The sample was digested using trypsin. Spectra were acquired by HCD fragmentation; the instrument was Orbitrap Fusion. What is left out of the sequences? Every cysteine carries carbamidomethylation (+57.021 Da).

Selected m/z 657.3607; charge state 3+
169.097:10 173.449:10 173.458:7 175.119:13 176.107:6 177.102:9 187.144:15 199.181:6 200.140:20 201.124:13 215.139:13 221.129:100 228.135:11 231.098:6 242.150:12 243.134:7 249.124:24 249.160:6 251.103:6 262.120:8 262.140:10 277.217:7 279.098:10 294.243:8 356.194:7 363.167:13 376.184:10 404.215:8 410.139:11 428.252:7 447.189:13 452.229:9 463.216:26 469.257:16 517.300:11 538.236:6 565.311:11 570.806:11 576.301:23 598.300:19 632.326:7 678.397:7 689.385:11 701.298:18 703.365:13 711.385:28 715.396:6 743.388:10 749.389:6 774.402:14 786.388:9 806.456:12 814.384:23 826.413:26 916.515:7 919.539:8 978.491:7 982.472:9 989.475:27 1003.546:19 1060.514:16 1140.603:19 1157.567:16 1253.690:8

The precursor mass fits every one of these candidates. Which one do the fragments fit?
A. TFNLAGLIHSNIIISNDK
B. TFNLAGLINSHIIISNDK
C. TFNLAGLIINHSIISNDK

Answer: A
In terms of matched b and y ions, the counts are 12 for A, 10 for B and 10 for C.

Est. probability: 99%
Labelled peaks: 221.129 a2 | 463.216 y4 | 249.124 b2 | 576.301 y5 | 1003.546 y9 | 1140.603 y10 | 363.167 b3 | 242.150 int LAG | 689.385 y6 | 570.806 y10^2+ | 376.184 y3 | 262.140 y2 | 452.229 int IHSN | 1253.690 y11 | 916.515 y8 | 356.194 int NLAG | 428.252 int SNII
Probable second peptide in the scan: KYMDYLPAYDLEFFR, charge 3, m/z 657.65; its peaks: 175.119 y1 | 469.257 y3 | 538.236 b4 | 598.300 y4 | 701.298 b5 | 711.385 y5 | 814.384 b6 | 826.413 y6 | 982.472 b8 | 989.475 y7 | 1060.514 y8 | 1157.567 y9